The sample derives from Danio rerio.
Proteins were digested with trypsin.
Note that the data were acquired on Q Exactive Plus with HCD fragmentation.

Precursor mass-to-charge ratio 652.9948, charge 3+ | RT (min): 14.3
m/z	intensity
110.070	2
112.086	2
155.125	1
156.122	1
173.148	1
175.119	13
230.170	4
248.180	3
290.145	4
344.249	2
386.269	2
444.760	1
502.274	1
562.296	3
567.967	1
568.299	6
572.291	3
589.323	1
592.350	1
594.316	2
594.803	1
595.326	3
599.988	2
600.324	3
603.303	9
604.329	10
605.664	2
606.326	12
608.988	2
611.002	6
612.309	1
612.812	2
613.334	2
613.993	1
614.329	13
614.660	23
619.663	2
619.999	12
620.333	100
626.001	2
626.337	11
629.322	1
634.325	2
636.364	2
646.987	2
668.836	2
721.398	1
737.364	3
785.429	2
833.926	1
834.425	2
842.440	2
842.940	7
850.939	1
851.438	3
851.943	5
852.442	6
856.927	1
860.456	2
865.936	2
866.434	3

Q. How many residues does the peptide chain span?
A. It has 11 residues.

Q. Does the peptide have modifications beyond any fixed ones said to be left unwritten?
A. Yes, modified as follows: a TMT 6/10/11-plex tag on the N-terminus, phosphorylation on S3 and a TMT 6/10/11-plex tag on K8.

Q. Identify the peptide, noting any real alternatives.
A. [+229.1629]-RHS[+79.9663]ENFTK[+229.1629]EDR
Assignment confidence: 0.90
Runners-up: [+229.1629]-RHSENFT[+79.9663]K[+229.1629]EDR [0.05]

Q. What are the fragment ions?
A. 620.333 = parent-H3PO4^3 | 175.119 = y1 | 842.940 = b10-H3PO4^2 | 290.145 = y2 | 230.170 = tag ion | 737.364 = y10-H3PO4^2 | 110.070 = imm. H | 668.836 = y9-H3PO4^2 | 646.987 = parent-H2O^3 | 386.269 = b1 | 785.429 = b9-H3PO4^2 | 112.086 = imm. R-NH3 | 634.325 = y8^2 | 592.350 = b3-H3PO4 | 721.398 = b4-H3PO4

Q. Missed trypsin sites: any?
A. Yes: after R1 and K8 (2 in all).